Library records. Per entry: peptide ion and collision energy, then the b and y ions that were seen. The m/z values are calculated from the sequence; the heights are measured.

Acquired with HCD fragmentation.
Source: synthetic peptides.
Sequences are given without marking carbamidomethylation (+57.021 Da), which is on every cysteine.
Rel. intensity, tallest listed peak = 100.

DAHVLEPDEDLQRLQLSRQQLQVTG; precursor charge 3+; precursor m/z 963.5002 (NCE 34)
177.087 2 y(2)
187.071 1 b(2)
276.155 1 y(3)
324.130 100 b(3)
404.214 1 y(4)
423.199 33 b(4)
536.283 9 b(5)
645.357 1 y(6)
665.325 6 b(6)
763.942 1 y(13) 2+
773.415 1 y(7)
827.971 1 y(14) 2+
884.513 10 y(15) 2+
929.516 1 y(8)
942.026 2 y(16) 2+
1006.548 7 y(17) 2+
1016.548 1 y(9)
1064.061 1 y(18) 2+
1112.588 15 y(19) 2+
1129.632 1 y(10)
1177.109 5 y(20) 2+
1233.651 13 y(21) 2+
1257.691 1 y(11)
1283.185 5 y(22) 2+

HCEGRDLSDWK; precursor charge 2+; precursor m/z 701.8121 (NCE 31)
147.113 25 y(1)
298.097 27 b(2)
333.192 79 y(2)
427.139 6 b(3)
448.219 18 y(3)
535.720 53 b(9) 2+
628.759 16 b(10) 2+
633.283 17 y(10) 2+
648.335 10 y(5)
755.289 13 b(6)
868.373 5 b(7)
955.405 4 b(8)
976.485 8 y(8)
1070.432 100 b(9)
1105.527 21 y(9)
1256.511 9 b(10)
1265.558 25 y(10)

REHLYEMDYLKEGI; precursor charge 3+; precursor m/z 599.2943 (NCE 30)
132.102 24 y(1)
189.123 17 y(2)
212.109 10 b(3) 2+
268.651 32 b(4) 2+
350.182 43 b(5) 2+
414.704 100 b(6) 2+
419.221 5 y(7) 2+
423.210 71 b(3)
446.261 31 y(4)
480.224 7 b(7) 2+
536.294 80 b(4)
537.737 52 b(8) 2+
559.345 19 y(5)
619.269 10 b(9) 2+
699.357 23 b(5)
722.408 23 y(6)
828.400 35 b(6)
837.435 30 y(7)
968.476 16 y(8)
1074.467 8 b(8)
1097.518 14 y(9)

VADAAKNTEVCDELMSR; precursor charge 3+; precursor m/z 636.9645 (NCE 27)
171.113 36 b(2)
175.119 5 y(1)
262.151 12 y(2)
286.140 16 b(3)
357.177 6 b(4)
386.203 3 b(8) 2+
393.191 20 y(3)
428.214 6 b(5)
450.725 15 b(9) 2+
455.691 24 y(7) 2+
500.259 5 b(10) 2+
505.226 11 y(8) 2+
506.276 21 y(4)
556.309 1 b(6)
635.318 25 y(5)
670.352 3 b(7)
702.309 7 b(13) 2+
741.340 10 y(12) 2+
750.345 50 y(6)
771.400 6 b(8)
776.858 18 y(13) 2+
812.377 19 y(14) 2+
869.890 100 y(15) 2+
900.442 45 b(9)
905.409 46 y(16) 2+
910.376 73 y(7)
999.511 20 b(10)
1009.444 25 y(8)
1138.487 2 y(9)
1239.534 4 y(10)
1353.577 8 y(11)

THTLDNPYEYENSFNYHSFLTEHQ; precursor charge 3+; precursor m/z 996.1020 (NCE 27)
239.114 100 b(2)
284.135 25 y(2)
340.162 28 b(3)
514.226 9 y(4)
568.273 19 b(5)
682.315 33 b(6)
774.378 15 y(6)
861.410 23 y(7)
876.884 10 y(14) 2+
958.416 10 y(15) 2+
998.469 24 y(8)
1071.474 13 b(9)
1152.995 24 y(18) 2+
1161.532 10 y(9)
1210.017 17 y(19) 2+
1234.537 10 b(10)
1374.596 30 y(22) 2+
1422.644 8 y(11)
1623.719 10 y(13)